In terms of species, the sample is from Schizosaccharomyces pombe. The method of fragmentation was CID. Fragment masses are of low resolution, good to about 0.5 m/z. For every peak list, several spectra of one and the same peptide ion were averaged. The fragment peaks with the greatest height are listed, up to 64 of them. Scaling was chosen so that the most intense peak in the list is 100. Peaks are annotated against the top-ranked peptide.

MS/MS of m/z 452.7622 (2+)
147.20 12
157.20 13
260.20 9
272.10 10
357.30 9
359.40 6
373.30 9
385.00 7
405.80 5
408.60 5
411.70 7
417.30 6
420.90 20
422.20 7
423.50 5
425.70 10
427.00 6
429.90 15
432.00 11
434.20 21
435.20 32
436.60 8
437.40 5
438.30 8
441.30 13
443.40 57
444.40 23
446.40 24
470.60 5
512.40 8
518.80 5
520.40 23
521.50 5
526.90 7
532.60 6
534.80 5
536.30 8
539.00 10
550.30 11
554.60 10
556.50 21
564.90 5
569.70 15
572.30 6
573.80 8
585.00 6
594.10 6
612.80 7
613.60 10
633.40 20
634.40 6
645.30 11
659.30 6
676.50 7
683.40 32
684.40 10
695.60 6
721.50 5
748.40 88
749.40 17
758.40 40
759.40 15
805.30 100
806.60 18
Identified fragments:
147.20: y(1) +K
260.20: y(2) +L
373.30: y(3) +I
520.40: y(4) +M(+15.99)
633.40: y(5) +L
748.40: y(6) +D
805.30: y(7) +G
157.20: b(2) +VG
272.10: b(3) +D
645.30: b(6) +LM(+15.99)I
758.40: b(7) +L
443.40: precursor-18^2+
521.50: y(4) iso1
634.40: y(5) iso1
749.40: y(6) iso1
759.40: b(7) iso1
Proposed peptides: {"VGDLM(+15.99)ILK": 0.99}
Modified residues: oxidation on M5
Molecular formula: C40H73N9O12S
From protein: Putative purine nucleoside phosphorylase (SPAC1805.16c, Q9UTG1)
Position in protein: 145-152
Protein's organism: Schizosaccharomyces pombe
Residues the ladder does not order: none